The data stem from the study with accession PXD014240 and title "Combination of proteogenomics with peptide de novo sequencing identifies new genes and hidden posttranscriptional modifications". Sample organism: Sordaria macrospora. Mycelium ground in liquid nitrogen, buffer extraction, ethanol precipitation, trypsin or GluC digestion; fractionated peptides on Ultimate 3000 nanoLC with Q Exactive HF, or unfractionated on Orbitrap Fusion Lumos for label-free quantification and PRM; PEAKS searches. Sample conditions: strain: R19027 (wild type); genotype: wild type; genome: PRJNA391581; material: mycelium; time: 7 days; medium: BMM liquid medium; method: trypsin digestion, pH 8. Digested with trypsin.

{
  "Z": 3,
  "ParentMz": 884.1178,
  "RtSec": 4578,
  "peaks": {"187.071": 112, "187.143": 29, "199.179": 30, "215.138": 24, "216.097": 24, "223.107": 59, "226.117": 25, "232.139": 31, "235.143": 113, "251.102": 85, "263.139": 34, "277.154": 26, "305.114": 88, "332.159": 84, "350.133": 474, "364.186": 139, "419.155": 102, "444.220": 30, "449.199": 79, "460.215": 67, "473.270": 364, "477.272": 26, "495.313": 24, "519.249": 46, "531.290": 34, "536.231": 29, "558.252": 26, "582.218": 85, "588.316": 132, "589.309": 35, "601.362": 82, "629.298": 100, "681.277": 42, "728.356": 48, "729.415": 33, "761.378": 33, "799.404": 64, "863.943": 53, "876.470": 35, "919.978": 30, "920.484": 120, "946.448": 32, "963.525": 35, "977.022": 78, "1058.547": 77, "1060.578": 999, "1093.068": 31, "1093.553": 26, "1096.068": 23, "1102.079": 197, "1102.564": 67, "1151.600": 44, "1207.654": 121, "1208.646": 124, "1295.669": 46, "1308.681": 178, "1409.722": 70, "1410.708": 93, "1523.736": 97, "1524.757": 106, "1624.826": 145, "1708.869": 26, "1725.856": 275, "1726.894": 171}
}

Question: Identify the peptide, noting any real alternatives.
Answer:
- DAYVSYLITTNTTFPSFQKPQTK (prob. 0.99)

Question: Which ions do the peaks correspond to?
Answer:
187.071 → b2
187.143 → int IT-CO
215.138 → int IT
216.097 → int TN
223.107 → int SY-CO
226.117 → int PQ
235.143 → int YV-CO
251.102 → int SY
263.139 → int YV
277.154 → int YL
332.159 → int FPS
350.133 → b3
364.186 → int SYL
449.199 → b4
460.215 → int PSFQ
473.270 → y4
536.231 → b5
601.362 → y5
681.277 → b6-H2O
729.415 → y6
876.470 → y7
919.978 → y16²⁺
963.525 → y8
1060.578 → y9
1093.068 → y19-NH3²⁺
1207.654 → y10
1308.681 → y11
1409.722 → y12
1624.826 → y14
1708.869 → y15-NH3
1725.856 → y15

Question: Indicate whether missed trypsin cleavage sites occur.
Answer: The peptide contains none.

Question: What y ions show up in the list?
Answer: y4, y5, y6, y7, y8, y9, y10, y11, y12, y14, y15 and y16.

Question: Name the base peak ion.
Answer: m/z 1060.578: y9, the last 9 residues (PSFQKPQTK), charge 1+.